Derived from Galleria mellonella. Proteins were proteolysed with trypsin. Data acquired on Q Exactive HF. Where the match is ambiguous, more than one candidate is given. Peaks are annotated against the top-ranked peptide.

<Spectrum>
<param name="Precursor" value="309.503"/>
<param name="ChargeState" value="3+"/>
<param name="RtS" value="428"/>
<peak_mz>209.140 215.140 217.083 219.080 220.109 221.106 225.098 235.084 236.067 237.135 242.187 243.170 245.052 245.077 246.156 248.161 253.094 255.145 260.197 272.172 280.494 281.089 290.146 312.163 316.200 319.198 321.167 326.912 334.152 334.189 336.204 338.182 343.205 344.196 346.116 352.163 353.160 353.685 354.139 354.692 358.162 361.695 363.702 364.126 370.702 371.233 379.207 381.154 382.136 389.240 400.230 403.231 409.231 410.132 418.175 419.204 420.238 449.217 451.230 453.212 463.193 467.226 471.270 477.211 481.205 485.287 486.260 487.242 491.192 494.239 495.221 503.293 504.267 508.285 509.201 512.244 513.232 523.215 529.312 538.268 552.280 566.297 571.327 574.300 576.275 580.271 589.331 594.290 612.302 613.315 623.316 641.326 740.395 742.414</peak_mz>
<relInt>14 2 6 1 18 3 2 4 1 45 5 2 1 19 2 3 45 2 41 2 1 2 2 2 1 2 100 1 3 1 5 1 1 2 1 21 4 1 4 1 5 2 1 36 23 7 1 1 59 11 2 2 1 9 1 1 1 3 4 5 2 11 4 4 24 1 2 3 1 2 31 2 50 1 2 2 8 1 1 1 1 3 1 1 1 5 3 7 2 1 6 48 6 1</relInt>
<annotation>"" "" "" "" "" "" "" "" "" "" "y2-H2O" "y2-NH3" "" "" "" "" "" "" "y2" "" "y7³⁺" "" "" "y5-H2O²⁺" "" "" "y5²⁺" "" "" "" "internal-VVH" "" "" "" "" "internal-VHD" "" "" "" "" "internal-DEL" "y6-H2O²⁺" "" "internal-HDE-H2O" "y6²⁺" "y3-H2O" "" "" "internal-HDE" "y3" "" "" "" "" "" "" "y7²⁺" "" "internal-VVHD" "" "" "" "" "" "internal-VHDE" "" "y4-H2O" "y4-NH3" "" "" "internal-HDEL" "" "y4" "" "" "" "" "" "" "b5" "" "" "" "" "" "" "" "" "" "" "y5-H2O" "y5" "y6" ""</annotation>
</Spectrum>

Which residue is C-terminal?
Lysine, written K.

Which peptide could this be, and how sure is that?
SVVHDELK
ID confidence: confident
Could also be: n/a